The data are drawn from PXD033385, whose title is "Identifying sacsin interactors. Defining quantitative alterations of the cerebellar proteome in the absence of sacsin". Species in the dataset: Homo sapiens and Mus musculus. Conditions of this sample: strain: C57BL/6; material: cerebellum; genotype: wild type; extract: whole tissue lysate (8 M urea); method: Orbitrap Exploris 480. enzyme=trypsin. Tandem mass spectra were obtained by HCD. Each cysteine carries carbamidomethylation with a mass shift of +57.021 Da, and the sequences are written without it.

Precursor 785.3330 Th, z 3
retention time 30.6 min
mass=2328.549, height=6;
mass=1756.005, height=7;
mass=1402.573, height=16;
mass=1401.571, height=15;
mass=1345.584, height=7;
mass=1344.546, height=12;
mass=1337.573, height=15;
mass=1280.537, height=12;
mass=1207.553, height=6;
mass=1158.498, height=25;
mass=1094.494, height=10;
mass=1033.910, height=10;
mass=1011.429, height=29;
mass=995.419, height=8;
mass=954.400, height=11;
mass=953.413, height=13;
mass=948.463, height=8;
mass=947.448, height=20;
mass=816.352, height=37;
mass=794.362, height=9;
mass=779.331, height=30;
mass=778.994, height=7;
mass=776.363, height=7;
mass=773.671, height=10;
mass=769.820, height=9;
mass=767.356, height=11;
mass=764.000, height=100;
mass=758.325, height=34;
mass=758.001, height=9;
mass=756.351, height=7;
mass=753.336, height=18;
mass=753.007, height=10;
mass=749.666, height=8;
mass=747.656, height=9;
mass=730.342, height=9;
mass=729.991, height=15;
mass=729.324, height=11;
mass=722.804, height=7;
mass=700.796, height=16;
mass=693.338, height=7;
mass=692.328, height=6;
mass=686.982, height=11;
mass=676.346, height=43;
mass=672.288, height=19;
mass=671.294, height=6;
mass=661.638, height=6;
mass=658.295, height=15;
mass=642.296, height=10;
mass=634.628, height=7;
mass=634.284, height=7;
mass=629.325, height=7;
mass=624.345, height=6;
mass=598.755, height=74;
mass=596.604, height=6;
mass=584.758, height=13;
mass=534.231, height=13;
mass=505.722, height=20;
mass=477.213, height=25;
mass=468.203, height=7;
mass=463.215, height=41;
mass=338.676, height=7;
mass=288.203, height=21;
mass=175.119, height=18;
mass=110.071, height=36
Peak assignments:
immonium H 110.071
y1 175.119
y2 288.203
b8-H2O++ 468.203
b8++ 477.213
b9++ 505.722
b10++ 534.231
b11++ 598.755
y5-CH4SO 629.325
b5 642.296
b12++ 672.288
b13++ 700.796
b6 729.324
prec-CH4SO+++ 764.000
y13++ 769.820
y6-H2O 776.363
prec-H2O+++ 779.331
y6 794.362
b7 816.352
b8 953.413
y7 954.400
y8 1011.429
b18++ 1033.910
y9-CH4SO 1094.494
y9 1158.498
y12-CH4SO 1337.573
y11 1344.546
y12 1401.571
y12 13C 1402.573
Peptide: NQRNESSHGGEFGCTM[Oxidation]EELR
Conf.: high
Molecular formula: C92H144N32O37S2
Precursor error: -1.7 ppm
Bonds covered: 12 of 19
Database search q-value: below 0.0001
Measured neutral mass: 2352.977 Da